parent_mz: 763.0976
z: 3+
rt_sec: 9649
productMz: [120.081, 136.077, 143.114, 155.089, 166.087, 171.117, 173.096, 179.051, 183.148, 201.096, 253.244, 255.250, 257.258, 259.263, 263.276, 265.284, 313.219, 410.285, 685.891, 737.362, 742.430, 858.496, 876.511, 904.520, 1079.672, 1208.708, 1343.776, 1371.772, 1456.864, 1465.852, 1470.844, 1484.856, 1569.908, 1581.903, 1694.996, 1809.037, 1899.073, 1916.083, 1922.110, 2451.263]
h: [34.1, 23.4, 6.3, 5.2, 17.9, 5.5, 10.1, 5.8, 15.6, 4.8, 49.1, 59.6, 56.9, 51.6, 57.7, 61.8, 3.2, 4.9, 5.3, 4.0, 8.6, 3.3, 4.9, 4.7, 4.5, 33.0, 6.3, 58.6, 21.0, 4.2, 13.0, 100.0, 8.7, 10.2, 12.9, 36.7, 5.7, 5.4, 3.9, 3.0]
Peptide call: (+304.21)-NLDK(+304.21)EYLPIGGLAEF
ID confidence: confident, 99%
Alternative assignments: n/a
Chemical formula: C94[13C]14H169N19[15N]4O30 | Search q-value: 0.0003 | Measured neutral mass: 2286.271 Da | Cleavage: one end was not made by the enzyme | Residues the ladder does not order: N1-K4, A13-E14
Marked peaks: y1+ at 166.09, b4+ at 1079.67, b5+ at 1208.71, b6+ at 1371.77, b7+ at 1484.86, b8+ at 1581.90, b9+ at 1695.00, b10++ at 876.51, b11+ at 1809.04, b12+ at 1922.11, a6+ at 1343.78, a7+ at 1456.86, F immonium at 120.08, Y immonium at 136.08

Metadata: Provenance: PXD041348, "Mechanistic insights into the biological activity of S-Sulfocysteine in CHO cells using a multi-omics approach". The biological material was derived from Cricetulus griseus. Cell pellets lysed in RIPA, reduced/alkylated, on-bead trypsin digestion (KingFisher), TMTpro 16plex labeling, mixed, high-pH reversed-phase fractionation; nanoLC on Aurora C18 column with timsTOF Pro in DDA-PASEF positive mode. Sample details: run type: fraction series; strain: CHO-K1 GS; material: cells; extract: tryptic peptides, high pH reversed-phase fraction; fraction: fraction 3. Cleavage enzyme: trypsin. The spectra were recorded on timsTOF Pro.